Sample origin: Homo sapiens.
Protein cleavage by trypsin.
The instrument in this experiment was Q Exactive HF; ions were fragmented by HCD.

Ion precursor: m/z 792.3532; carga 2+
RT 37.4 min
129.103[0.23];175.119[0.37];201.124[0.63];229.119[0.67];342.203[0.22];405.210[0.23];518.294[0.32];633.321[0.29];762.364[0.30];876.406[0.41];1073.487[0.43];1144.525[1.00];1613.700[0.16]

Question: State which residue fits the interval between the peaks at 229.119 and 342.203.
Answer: Taking the difference yields 113.084, in agreement with leucine or isoleucine (L/I), residue mass 113.084.

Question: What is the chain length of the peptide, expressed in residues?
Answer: The peptide has 13 residues.

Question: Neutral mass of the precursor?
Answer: 1582.692 Da, found by subtracting 1.00728 from the m/z and multiplying the difference by 2.

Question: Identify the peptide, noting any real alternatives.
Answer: DLLAS(ph)QNEDLTER, confident, 99%

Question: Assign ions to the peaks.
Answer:
y1	175.119
a2	201.124
b2	229.119
b3	342.203
y3	405.210
y4	518.294
y5	633.321
y6	762.364
y7	876.406
y9-H3PO4	1073.487
y10-H3PO4	1144.525